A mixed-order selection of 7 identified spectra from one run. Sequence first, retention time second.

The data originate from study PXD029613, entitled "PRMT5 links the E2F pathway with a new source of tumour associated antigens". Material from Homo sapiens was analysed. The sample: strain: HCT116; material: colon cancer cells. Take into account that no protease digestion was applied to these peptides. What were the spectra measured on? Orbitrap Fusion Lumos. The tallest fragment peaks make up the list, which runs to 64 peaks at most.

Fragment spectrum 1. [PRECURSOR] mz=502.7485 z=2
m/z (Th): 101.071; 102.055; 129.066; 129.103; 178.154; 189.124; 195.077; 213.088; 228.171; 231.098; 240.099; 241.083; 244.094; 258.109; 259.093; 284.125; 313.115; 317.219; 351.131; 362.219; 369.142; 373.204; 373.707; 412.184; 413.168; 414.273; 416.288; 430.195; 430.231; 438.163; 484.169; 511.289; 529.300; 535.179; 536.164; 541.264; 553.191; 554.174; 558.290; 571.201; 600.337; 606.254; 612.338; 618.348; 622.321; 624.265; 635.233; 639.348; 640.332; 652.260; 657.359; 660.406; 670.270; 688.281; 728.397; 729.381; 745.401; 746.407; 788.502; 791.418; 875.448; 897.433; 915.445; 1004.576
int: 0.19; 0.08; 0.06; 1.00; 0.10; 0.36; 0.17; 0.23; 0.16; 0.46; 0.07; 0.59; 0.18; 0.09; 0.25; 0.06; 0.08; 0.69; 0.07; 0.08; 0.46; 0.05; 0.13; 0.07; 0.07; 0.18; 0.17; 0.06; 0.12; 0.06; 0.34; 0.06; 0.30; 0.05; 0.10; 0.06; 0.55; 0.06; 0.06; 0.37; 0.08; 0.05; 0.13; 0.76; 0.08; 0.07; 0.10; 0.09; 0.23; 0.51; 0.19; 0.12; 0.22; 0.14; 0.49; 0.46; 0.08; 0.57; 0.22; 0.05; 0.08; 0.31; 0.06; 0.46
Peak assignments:
101.071 Imm-Q
102.055 a1
189.124 y2
228.171 internal VK
231.098 a2
240.099 internal EQ-H2O
241.083 b2-H2O
244.094 internal QD
258.109 internal EQ
259.093 b2
317.219 y3
369.142 b3-H2O
373.707 y7^2
414.273 internal SVKV
416.288 y4
430.195 internal QDSV
430.231 internal DSVK
484.169 b4-H2O
571.201 b5-H2O
600.337 y6-H2O
618.348 y6
670.270 b6-H2O
688.281 b6
728.397 y7-H2O
729.381 y7-NH3
746.407 y7
875.448 y8
897.433 b8-H2O
915.445 b8
Sequences that fit:
1. EEQDSVKVA	0.99
Recorded at 31.6 min

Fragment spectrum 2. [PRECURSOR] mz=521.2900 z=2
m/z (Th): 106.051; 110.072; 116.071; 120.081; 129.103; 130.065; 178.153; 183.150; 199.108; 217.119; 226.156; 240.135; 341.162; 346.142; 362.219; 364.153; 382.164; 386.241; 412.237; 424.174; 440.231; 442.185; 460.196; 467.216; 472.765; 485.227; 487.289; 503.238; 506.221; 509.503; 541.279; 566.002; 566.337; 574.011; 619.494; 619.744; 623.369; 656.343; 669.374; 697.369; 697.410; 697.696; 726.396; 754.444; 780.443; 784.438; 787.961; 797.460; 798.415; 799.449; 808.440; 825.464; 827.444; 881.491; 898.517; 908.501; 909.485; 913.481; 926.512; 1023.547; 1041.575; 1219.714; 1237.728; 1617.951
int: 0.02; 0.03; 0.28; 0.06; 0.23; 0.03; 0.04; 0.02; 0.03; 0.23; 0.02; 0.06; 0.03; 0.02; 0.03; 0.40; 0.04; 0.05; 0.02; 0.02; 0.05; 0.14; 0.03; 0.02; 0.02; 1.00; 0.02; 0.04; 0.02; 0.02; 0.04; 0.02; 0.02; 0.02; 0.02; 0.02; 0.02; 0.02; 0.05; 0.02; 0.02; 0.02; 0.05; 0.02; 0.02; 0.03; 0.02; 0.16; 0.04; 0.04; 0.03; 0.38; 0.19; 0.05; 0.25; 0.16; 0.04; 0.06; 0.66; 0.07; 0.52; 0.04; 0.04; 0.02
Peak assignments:
116.071 y1
199.108 y2-H2O
217.119 y2
240.135 b2-H2O
341.162 internal PGW
386.241 b3
440.231 internal PGWV
541.279 y5-H2O
656.343 y6
726.396 b6
784.438 y7
808.440 b7-NH3
825.464 b7
898.517 a8
908.501 b8-H2O
909.485 b8-NH3
913.481 y8
926.512 b8
1041.575 p
Sequences that fit:
1. KEKPGWVTP	0.98
Recorded at 34.9 min

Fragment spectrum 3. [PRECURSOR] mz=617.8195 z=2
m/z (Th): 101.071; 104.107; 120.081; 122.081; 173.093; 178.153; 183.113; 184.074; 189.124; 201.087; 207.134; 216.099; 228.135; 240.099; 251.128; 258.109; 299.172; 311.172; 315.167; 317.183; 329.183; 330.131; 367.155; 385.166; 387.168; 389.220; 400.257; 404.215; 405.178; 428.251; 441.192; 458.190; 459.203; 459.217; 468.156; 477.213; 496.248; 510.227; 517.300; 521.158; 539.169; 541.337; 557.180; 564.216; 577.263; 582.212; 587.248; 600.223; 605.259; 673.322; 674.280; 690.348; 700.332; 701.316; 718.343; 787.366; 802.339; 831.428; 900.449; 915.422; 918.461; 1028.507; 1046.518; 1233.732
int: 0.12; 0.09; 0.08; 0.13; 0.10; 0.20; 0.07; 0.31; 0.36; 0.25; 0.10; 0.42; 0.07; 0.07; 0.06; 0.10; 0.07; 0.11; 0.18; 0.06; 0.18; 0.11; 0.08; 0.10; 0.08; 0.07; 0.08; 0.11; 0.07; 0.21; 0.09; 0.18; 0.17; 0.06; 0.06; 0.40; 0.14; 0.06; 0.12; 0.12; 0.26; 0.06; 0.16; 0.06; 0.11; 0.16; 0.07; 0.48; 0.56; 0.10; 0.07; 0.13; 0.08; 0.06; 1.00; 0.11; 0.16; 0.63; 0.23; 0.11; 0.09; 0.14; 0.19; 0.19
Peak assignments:
101.071 Imm-Q
120.081 Imm-F
173.093 a2
189.124 y2
201.087 b2
216.099 internal SQ
228.135 internal QV
240.099 internal EQ-H2O
258.109 internal EQ
299.172 y3-H2O
311.172 internal LSQ-H2O
315.167 internal SQV
317.183 y3
329.183 internal LSQ
330.131 b3
387.168 internal EQF-H2O
389.220 internal QFI
404.215 y4
405.178 internal EQF
428.251 internal LSQV
458.190 b4
517.300 y5
577.263 a5
587.248 b5-H2O
605.259 b5
690.348 a6
700.332 b6-H2O
701.316 b6-NH3
718.343 b6
831.428 b7
900.449 b8-H2O
918.461 b8
1028.507 b9-H2O
1046.518 b9
Sequences that fit:
1. AEEQFILSQVA	0.99
Recorded at 79.8 min

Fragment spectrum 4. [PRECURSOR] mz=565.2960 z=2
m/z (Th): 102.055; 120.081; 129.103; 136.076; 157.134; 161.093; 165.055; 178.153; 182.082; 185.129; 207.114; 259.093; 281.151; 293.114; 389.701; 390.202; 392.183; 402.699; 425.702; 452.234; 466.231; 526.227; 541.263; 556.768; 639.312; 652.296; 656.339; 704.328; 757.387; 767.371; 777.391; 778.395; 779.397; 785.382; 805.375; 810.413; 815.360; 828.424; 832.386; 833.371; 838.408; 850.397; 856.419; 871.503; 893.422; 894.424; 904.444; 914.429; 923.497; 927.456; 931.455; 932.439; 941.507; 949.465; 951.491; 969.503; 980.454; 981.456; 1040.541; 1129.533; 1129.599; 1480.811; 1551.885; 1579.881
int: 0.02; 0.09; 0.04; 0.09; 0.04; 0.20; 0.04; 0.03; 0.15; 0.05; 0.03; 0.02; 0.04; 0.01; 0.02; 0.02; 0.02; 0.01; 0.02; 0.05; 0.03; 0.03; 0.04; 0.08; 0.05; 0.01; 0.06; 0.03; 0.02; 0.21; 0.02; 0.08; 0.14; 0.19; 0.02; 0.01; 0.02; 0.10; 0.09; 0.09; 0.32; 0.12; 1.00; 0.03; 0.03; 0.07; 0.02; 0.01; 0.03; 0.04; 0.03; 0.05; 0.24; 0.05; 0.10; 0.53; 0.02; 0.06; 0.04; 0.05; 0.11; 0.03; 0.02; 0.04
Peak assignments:
102.055 a1
157.134 internal AI-CO
161.093 y2
185.129 internal AI
259.093 b2
526.227 b4-H2O
639.312 b5-H2O
757.387 a6
767.371 b6-H2O
785.382 b6
828.424 a7
838.408 b7-H2O
856.419 b7
871.503 y8
941.507 a8
951.491 b8-H2O
969.503 b8
1040.541 b9
Sequences that fit:
1. EEERLQAIAA	0.99
Recorded at 46.2 min

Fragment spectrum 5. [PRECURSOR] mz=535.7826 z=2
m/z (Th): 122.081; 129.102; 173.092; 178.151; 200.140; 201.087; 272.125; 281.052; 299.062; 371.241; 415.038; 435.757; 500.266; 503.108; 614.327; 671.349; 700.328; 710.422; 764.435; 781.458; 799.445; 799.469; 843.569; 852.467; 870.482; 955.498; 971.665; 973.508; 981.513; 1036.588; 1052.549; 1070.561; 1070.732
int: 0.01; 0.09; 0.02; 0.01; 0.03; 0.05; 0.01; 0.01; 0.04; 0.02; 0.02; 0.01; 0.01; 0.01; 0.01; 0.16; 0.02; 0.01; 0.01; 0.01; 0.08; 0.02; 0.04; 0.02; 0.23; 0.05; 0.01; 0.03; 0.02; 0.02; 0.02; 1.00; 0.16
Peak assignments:
173.092 a2
201.087 b2
272.125 b3
371.241 y3
500.266 y9^2
614.327 y5
671.349 y6
700.328 b7
799.445 y7
852.467 y8-H2O
870.482 y8
955.498 b9
981.513 y9-H2O
1070.561 p
Sequences that fit:
1. AEAKGNEVRP	0.99
Recorded at 23.6 min

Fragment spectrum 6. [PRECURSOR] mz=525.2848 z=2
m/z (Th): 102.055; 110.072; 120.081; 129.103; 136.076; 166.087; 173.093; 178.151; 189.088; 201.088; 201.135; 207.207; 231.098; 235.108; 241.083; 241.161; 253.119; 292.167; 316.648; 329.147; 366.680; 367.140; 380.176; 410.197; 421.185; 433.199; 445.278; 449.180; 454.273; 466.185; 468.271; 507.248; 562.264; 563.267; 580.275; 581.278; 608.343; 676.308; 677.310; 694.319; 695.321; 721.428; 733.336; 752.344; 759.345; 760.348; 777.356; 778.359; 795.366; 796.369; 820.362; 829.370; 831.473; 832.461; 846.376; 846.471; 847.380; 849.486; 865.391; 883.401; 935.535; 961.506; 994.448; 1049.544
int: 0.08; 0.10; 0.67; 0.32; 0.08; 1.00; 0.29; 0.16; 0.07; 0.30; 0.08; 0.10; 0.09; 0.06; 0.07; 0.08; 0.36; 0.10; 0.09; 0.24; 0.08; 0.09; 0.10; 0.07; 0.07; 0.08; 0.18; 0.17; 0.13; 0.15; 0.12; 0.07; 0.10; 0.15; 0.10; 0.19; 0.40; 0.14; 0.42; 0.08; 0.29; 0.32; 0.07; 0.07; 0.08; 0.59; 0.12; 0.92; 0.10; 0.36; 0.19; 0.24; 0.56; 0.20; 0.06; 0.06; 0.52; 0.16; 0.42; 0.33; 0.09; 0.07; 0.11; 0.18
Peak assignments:
102.055 Imm-E
136.076 Imm-Y
173.093 a2
201.088 b2
329.147 b3
445.278 y4
608.343 y5
721.428 y6
832.461 y7-NH3
846.471 b7
849.486 y7
961.506 y8-NH3
Sequences that fit:
1. AEQLYKLNA	0.99
Recorded at 47.1 min

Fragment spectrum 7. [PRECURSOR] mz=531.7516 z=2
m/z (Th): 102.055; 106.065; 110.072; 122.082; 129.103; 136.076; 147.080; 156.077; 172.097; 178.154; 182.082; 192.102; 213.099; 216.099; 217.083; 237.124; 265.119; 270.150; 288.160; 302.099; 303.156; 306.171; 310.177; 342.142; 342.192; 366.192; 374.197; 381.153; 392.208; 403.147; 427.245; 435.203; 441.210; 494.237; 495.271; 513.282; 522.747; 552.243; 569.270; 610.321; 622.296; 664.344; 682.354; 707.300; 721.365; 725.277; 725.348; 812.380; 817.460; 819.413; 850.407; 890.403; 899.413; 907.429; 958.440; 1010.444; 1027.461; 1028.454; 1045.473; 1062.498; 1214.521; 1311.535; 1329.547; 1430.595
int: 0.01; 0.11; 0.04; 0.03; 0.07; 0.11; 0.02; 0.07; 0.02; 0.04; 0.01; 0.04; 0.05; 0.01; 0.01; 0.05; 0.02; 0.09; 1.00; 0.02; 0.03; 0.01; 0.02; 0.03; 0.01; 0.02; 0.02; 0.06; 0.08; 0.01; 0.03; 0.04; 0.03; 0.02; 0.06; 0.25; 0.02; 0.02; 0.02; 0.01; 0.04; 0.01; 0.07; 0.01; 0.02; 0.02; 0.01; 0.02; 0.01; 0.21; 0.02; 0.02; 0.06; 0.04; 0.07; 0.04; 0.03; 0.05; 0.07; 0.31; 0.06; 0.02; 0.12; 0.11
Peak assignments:
102.055 Imm-E
110.072 Imm-H
156.077 y1
213.099 y2
216.099 a2
342.142 y3
381.153 b3
441.210 y4
494.237 b4
522.747 p-H2O^2
552.243 y5-NH3
569.270 y5
622.296 b5
664.344 y6-H2O
682.354 y6
721.365 b6
819.413 y7
850.407 b7
890.403 b8-NH3
907.429 b8
1062.498 p
Sequences that fit:
1. NEHLQVEGH	0.99
Recorded at 27.9 min